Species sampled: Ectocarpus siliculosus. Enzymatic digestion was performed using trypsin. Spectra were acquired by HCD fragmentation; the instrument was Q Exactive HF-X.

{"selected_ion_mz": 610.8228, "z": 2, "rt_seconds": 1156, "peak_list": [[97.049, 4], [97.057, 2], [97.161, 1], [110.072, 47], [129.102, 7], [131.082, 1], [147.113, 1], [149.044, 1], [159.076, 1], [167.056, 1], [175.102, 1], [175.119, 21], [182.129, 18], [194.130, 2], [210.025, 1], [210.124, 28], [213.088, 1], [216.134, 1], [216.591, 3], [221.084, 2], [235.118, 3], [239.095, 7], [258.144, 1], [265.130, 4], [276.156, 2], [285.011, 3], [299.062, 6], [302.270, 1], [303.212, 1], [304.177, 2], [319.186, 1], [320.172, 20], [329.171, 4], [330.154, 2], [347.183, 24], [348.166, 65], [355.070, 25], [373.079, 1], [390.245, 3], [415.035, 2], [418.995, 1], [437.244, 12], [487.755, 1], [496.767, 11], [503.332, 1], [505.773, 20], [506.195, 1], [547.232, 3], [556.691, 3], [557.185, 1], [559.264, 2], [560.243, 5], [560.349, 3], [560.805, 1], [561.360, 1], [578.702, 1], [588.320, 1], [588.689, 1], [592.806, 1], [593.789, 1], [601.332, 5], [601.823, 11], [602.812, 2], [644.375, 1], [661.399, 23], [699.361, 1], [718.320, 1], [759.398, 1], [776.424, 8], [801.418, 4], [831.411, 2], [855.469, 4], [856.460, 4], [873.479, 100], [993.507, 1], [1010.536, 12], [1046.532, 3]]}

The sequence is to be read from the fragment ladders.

Since the precursor at m/z 610.8228 has charge 2+, its neutral mass is 1219.631 Da.

y ions in order from the C-terminus, measured from water plus a proton (19.018):
y1 175.119: +156.101 = R
y2 303.212: +128.093 = K
y3 390.245: +87.033 = S
y4 503.332: +113.087 = L/I
y5 560.349: +57.017 = G
y6 661.399: +101.050 = T
y7 776.424: +115.025 = D
y8 873.479: +97.055 = P
y9 1010.536: +137.057 = H
Between the last y ion and the whole peptide (MH+): 210.10 = residues left unassigned

Start at 1.007 (a proton) and follow the b series from the N-terminus:
b? 348.166: +347.159 = residues left unassigned
b? 560.243: +212.077 = tentatively D + P, order unknown
b? 718.320: +158.077 = tentatively A + S, or G + T, order unknown
b? 831.411: +113.091 = L/I
b? 1046.532: +215.121 = tentatively K + S, order unknown
What is left from the last b ion to MH+ less water: 156.10 = R

Sequence with mass gaps: (210.10 Da)HPDTGLSKR. Leu and Ile weigh the same, so both are written L.

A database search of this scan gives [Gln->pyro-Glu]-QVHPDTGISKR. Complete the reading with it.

[Gln->pyro-Glu]-QV weighs 210.100, for the gap of 210.10.
Its calculated mass is 1219.631 Da, and the precursor gives 1219.631.

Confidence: near certain, 99%
Ions assigned:
| m/z | ion |
|---|---|
| 110.07 | imm H |
| 131.08 | TG-CO internal |
| 159.08 | TG internal |
| 175.12 | y1 |
| 213.09 | PD internal |
| 216.13 | SK internal |
| 235.12 | HP internal |
| 258.14 | GIS internal |
| 303.21 | y2 |
| 320.17 | a3 |
| 330.15 | b3-H2O |
| 348.17 | b3 |
| 390.25 | y3 |
| 437.24 | y8^2 |
| 496.77 | y9-H2O^2 |
| 503.33 | y4 |
| 505.77 | y9^2 |
| 560.24 | b5 |
| 560.35 | y5 |
| 601.82 | precursor-H2O^2 |
| 644.38 | y6-NH3 |
| 661.40 | y6 |
| 718.32 | b7 |
| 759.40 | y7-NH3 |
| 776.42 | y7 |
| 831.41 | b8 |
| 855.47 | y8-H2O |
| 856.46 | y8-NH3 |
| 873.48 | y8 |
| 993.51 | y9-NH3 |
| 1010.54 | y9 |
| 1046.53 | b10 |